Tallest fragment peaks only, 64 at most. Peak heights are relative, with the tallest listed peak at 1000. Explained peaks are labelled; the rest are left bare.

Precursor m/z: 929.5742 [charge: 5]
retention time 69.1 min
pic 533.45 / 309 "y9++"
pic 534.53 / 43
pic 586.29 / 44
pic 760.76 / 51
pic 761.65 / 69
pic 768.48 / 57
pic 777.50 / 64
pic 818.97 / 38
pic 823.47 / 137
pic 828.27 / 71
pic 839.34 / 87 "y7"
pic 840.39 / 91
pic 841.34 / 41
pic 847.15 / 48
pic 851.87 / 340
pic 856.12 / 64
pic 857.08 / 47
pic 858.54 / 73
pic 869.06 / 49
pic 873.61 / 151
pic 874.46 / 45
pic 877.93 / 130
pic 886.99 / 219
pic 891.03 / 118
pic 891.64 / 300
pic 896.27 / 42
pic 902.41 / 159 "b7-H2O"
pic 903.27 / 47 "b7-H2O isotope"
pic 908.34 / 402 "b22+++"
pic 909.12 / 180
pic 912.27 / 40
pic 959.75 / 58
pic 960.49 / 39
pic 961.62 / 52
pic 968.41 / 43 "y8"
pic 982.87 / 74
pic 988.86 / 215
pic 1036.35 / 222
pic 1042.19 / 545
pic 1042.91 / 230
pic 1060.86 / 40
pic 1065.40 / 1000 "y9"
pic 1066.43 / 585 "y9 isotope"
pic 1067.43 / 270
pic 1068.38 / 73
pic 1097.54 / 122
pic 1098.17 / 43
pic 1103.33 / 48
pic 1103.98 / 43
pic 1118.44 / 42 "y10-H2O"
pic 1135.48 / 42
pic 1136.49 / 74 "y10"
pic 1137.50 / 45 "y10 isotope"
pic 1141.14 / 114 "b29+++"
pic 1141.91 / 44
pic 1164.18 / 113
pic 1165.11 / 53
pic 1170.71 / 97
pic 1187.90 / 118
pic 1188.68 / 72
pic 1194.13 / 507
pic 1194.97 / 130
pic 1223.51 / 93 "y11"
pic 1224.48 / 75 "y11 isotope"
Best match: RPDFC[Carbamidomethyl]PFQC[Carbamidomethyl]PAHSHYELC[Carbamidomethyl]GDSC[Carbamidomethyl]PGSC[Carbamidomethyl]PSLSAPEGC[Carbamidomethyl]ESAC[Carbamidomethyl]R via the M+1 peak
Confidence: 0.75
Other contenders: RPDFC[Carbamidomethyl]PFQ[Deamidated]C[Carbamidomethyl]PAHSHYELC[Carbamidomethyl]GDSC[Carbamidomethyl]PGSC[Carbamidomethyl]PSLSAPEGC[Carbamidomethyl]ESAC[Carbamidomethyl]R (confidence 0.10)
The extra dalton could be deamidation or an isotope peak.
Protein match: IgGFc-binding protein (FCGBP, Q9Y6R7)
Taxon: Homo sapiens

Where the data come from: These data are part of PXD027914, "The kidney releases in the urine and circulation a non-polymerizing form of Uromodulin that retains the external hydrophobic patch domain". Sample organism: Homo sapiens. The sample: method: Orbitrap Fusion Lumos, trypsin digest, CID. The proteins underwent trypsin digestion. The peptide ions were fragmented by CID. MS2 resolution: low (0.5 m/z tolerance).